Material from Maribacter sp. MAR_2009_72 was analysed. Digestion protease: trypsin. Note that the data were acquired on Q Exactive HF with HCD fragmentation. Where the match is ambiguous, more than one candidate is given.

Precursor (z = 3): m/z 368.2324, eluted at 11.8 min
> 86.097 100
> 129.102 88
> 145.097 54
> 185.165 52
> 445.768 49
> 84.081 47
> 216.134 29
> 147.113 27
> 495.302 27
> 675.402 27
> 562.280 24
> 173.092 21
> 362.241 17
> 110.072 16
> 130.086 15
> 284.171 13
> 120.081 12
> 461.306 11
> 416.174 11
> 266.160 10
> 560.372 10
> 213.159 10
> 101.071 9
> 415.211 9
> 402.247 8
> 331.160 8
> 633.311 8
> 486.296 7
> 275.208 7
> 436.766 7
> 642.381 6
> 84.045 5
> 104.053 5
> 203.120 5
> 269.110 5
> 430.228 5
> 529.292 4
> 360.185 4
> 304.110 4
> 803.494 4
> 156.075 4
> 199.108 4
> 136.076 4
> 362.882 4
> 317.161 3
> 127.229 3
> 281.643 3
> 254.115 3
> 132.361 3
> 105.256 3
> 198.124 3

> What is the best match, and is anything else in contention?
  LVSKDVVSKK, probability 0.99

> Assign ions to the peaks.
147.11 is y1 +K, 275.21 is y2 +K, 362.24 is y3 +S, 461.31 is y4 +V, 560.37 is y5 +V, 675.40 is y6 +D, 803.49 is y7 +K, 402.25 is y7++, 445.77 is y8++ +S, 495.30 is y9++ +V, 213.16 is b2 +LV, 642.38 is b6, 129.10 is y1-H2O, 130.09 is y1-NH3, 436.77 is y8-H2O++, 486.30 is y9-H2O++, 185.17 is a2, 198.12 is int. SK-H2O, 216.13 is int. SK, 331.16 is int. SKD, 430.23 is int. VSKD, 84.08 is imm K-NH3, 86.10 is imm L/I